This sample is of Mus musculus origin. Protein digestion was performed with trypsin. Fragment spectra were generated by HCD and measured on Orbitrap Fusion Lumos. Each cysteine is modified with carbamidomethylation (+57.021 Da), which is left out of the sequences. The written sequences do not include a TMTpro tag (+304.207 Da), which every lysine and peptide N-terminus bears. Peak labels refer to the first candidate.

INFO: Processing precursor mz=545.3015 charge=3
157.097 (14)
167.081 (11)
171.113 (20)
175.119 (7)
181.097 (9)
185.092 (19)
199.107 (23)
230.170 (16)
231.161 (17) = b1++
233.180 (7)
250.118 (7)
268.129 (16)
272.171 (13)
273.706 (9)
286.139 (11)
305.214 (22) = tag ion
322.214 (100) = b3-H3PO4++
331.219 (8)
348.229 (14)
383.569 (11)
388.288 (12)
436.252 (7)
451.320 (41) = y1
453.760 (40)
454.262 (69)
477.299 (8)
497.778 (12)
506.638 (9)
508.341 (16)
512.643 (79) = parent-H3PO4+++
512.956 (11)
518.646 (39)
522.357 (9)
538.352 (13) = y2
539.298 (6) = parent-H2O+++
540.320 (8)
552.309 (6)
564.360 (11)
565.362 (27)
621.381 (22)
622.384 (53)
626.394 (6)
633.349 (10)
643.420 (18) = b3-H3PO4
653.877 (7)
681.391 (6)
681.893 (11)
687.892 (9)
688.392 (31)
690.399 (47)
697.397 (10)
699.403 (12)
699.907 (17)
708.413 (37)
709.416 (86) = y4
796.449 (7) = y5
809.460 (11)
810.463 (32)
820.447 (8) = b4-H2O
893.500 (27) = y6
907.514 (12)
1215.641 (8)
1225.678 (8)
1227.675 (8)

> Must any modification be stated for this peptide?
Yes. Mods: phosphorylation on S3.

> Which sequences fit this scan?
RLS(ph)PSGNSK
P(correct): 99%